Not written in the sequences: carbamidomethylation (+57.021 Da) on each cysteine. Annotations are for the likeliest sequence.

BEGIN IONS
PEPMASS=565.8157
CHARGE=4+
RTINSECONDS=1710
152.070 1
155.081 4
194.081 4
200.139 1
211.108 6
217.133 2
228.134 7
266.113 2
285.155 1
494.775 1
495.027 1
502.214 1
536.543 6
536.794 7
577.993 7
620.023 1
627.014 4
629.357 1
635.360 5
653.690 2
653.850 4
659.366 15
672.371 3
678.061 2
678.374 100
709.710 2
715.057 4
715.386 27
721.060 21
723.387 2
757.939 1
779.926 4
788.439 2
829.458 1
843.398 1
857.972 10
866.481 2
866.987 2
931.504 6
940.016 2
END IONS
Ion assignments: 678.374: y18 3+; 721.060: y19 3+; 659.366: y17 3+; 857.972: y15-NH3 2+; 228.134: b2; 577.993: y15 3+; 211.108: b2-NH3; 931.504: y16-NH3 2+; 627.014: y16 3+; 779.926: y13-NH3 2+; 155.081: int GP; 653.850: y11 2+; 866.987: y15 2+ M+1; 866.481: y15 2+; 723.387: y12-NH3 2+; 940.016: y16 2+; 788.439: y13 2+; 829.458: y14-NH3 2+; 502.214: y4; 843.398: y7; 495.027: y17 4+ M+1; 200.139: a2; 494.775: y17 4+; 285.155: b3
Likeliest peptide: VQGPFGVIRPPLRGQRPQEE (confidence 90%)
PTMs: none | Theoretical neutral mass: 2259.2236 Da | Mass error: +4.4 ppm | Measured neutral mass: 2259.234 Da | Specificity: one end was not made by the enzyme | Order not fixed by the main ion series: G6-V7, I8-R9, P10-R13, G14-R16, P17-E20

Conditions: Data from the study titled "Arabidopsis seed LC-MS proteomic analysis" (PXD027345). Sample organism: Arabidopsis thaliana. Digestion: trypsin. The mass spectrometer used was Q Exactive HF, with HCD as the fragmentation method.